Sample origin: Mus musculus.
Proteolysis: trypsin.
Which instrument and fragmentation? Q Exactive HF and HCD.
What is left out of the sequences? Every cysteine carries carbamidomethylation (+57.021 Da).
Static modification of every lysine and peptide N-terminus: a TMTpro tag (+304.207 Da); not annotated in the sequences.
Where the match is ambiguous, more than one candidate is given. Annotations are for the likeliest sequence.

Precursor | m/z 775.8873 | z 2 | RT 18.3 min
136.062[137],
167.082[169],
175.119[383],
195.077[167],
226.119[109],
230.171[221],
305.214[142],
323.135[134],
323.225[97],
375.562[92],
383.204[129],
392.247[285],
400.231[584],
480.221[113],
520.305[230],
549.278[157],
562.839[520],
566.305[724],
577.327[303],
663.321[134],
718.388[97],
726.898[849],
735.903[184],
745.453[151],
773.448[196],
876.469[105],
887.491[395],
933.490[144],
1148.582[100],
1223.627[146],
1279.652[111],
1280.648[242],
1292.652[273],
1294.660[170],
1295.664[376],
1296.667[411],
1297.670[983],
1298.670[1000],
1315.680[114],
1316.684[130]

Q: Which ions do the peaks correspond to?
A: 175.119 -> y1, 400.231 -> y3, 392.247 -> b1, 520.305 -> b2, 577.327 -> b3, 773.448 -> b5, 887.491 -> b6, 383.204 -> y3-NH3, 566.305 -> y5-H3PO4, 876.469 -> y8-H3PO4, 933.490 -> y9-H3PO4, 745.453 -> a5, 726.898 -> prec-H3PO4++, 305.214 -> tag ion

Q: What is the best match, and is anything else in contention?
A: SQGPVNPS(ph)PQR, confident, 99%